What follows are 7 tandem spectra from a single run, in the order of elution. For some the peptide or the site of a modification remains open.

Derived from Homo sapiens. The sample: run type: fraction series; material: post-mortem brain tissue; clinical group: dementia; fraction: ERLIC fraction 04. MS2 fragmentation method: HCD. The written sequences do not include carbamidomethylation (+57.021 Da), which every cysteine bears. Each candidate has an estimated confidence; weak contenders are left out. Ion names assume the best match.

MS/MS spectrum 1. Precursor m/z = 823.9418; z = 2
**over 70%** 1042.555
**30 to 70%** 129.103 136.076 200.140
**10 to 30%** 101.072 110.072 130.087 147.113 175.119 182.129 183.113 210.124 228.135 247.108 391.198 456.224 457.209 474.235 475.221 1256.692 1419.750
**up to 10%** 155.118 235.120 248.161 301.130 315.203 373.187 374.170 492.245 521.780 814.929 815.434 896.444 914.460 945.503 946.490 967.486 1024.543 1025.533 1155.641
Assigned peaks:
y1 +K	147.113
y2 +T	248.161
y8	945.503
y10 +LP	1155.641
y11 +T	1256.692
y12 +Y	1419.750
b2 +QV	228.135
b3 +Y	391.198
b4 +T	492.245
y1-H2O	129.103
y1-NH3	130.087
b2-H2O	210.124
b3-H2O	373.187
b3-NH3	374.170
b4-H2O	474.235
b4-NH3	475.221
a1	101.072
a2	200.140
p-H2O^2	814.929
p-NH3^2	815.434
int(PSRD)	456.224
Imm-Y	136.076
Top candidate: QVYTLPPSRDELTK
Confidence: 99%
Theoretical neutral mass: 1645.8675 Da
Precursor mass error: +0.9 ppm
Bond coverage: 6 of 13
Order taken from the database: Q1-V2, L5-P6, P7-L12

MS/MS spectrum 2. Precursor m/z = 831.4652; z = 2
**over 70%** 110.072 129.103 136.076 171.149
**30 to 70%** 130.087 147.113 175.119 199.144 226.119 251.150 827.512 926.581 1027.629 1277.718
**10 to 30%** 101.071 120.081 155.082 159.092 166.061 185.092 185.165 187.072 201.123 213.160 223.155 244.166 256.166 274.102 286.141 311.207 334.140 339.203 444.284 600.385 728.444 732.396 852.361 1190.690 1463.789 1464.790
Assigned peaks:
y1 +K	147.113
y4 +PSL	444.284
y5 +R	600.385
y6 +Q	728.444
y7 +V	827.512
y8 +V	926.581
y9 +T	1027.629
y10 +Y	1190.690
y11 +S	1277.718
y13 +GE	1463.789
y13^2	732.396
b2 +VV	199.144
b3 +G	256.166
y1-H2O	129.103
y1-NH3	130.087
a2	171.149
int(PS)	185.092
int(GE)	187.072
int(TV)	201.123
int(GES)	274.102
int(VGE)	286.141
Imm-Q	101.071
Imm-Y	136.076
y13+i	1464.790
Top candidate: VVGESYTVVQRPSLK
Confidence: 99%
Theoretical neutral mass: 1660.9148 Da
Precursor mass error: +0.6 ppm
Bond coverage: 11 of 14
Order taken from the database: P12-L14

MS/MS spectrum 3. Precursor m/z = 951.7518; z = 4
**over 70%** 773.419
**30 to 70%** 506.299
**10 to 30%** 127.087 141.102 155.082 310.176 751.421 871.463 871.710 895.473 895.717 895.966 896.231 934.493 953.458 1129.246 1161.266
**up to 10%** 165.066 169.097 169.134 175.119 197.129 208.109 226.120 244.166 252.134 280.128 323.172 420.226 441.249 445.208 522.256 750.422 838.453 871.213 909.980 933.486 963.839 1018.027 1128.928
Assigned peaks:
y1 +R	175.119
y14^2	773.419
y35^3	1128.928
y36^3 +P	1161.266
y37^4 +P	895.473
b2 +AP	169.097
b3 +G	226.120
b4 +P	323.172
b5 +P	420.226
b3-H2O	208.109
a2	141.102
int(PGP)	252.134
y37^4+i	895.717
y37^4+2i	895.966
Top candidate: APGPPPAGSALGGAPPVPSRPGASPDPFGPPPQVPSRPNR
Confidence: 60%

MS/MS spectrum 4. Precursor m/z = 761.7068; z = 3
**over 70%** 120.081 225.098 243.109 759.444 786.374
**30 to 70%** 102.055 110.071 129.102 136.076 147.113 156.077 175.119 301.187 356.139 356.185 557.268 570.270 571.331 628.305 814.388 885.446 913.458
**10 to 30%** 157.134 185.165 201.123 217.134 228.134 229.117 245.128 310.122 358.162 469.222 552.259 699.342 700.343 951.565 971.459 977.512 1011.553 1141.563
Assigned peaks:
y1 +H	156.077
y2 +S	243.109
y6	557.268
y7 +A	628.305
y8 +A	699.342
y9 +S	786.374
y10 +V	885.446
b2 +SH	225.098
b3 +M	356.139
b4 +L	469.222
b5 +T	570.270
b7 +PF	814.388
b8 +V	913.458
b5-H2O	552.259
int(SI)	201.123
int(PF-CO)	217.134
int(NL)	228.134
int(VE)	229.117
int(PF)	245.128
int(VEE)	358.162
Imm-E	102.055
Imm-H	110.071
Imm-F	120.081
Top candidate: SHMLTPFVEENLVSAAGGSISH
Confidence: 99%
Theoretical neutral mass: 2282.1001 Da
Precursor mass error: -0.7 ppm
Bond coverage: 13 of 21
Order taken from the database: S1-H2, P6-F7, E9-L12, G17-I20

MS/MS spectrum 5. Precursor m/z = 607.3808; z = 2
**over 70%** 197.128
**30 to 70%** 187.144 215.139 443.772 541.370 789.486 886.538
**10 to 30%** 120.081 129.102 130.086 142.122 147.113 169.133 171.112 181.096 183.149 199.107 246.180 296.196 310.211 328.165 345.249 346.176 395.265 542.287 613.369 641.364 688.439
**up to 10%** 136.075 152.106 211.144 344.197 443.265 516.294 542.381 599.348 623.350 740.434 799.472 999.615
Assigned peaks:
y1 +K	147.113
y2 +V	246.180
y3 +V	345.249
y5 +PV	541.370
y6 +F	688.439
y7 +T	789.486
y8 +P	886.538
y8^2	443.772
y9 +L	999.615
b2 +LT	215.139
y1-H2O	129.102
y1-NH3	130.086
b2-H2O	197.128
b3-H2O	310.211
a2	187.144
int(PT-CO)	171.112
int(PT-H2O)	181.096
int(LP-CO)	183.149
int(PT)	199.107
int(LP)	211.144
int(PVV)	296.196
int(PTF-H2O)	328.165
int(FPV)	344.197
int(PTF)	346.176
int(PVVV)	395.265
int(FPVV)	443.265
int(PTFPVV)	641.364
Imm-F	120.081
Top candidate: LTLPTFPVVVK
Confidence: 99%
Theoretical neutral mass: 1212.7482 Da
Precursor mass error: -0.9 ppm
Bond coverage: 8 of 10
Order taken from the database: L1-T2, P7-V8

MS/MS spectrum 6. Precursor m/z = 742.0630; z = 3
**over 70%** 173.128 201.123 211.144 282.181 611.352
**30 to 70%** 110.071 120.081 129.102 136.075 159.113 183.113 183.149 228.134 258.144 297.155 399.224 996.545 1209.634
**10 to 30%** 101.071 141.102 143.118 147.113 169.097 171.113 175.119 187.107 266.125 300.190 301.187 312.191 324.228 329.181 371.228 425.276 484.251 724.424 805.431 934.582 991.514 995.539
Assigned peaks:
y4	484.251
y7 +HAI	805.431
y11	1209.634
b2 +IS	201.123
b3 +V	300.190
b4 +A	371.228
y3-H2O	329.181
b2-H2O	183.113
b3-H2O	282.181
a2	173.128
int(VAG)	228.134
int(SVA)	258.144
Imm-Q	101.071
Imm-H	110.071
Imm-Y	136.075
Top candidate: ISVAGVTSSNVGYLAHAIHQVT
Confidence: 90%
Theoretical neutral mass: 2223.1648 Da
Precursor mass error: +1.1 ppm
Bond coverage: 6 of 21
Order taken from the database: I1-S2, G5-V11, G12-A15, H16-I18, H19-T22

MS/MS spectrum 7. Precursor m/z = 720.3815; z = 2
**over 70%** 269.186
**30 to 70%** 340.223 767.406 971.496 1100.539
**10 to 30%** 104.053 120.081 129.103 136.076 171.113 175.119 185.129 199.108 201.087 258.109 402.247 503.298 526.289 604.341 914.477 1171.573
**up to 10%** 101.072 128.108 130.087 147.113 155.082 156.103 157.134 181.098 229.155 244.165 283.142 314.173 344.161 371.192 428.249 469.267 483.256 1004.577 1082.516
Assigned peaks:
y1 +R	175.119
y4 +GAV	402.247
y5 +T	503.298
y6 +T	604.341
y7 +Y	767.406
y8 +F	914.477
y9 +G	971.496
y10 +E	1100.539
y11 +A	1171.573
b1 +(ac)-L	156.103
b2 +L	269.186
b3 +A	340.223
b4 +E	469.267
b5 +G	526.289
a1	128.108
int(LA-CO)	157.134
int(AV)	171.113
int(LA)	185.129
int(AE)	201.087
int(AEG)	258.109
int(LAE)	314.173
int(LAEG)	371.192
Imm-F	120.081
Imm-Y	136.076
Top candidate: (ac)-LLAEGFYTTGAVR
Confidence: 99%
Theoretical neutral mass: 1438.7456 Da
Precursor mass error: +2.0 ppm
Bond coverage: 10 of 12
Order taken from the database: G10-V12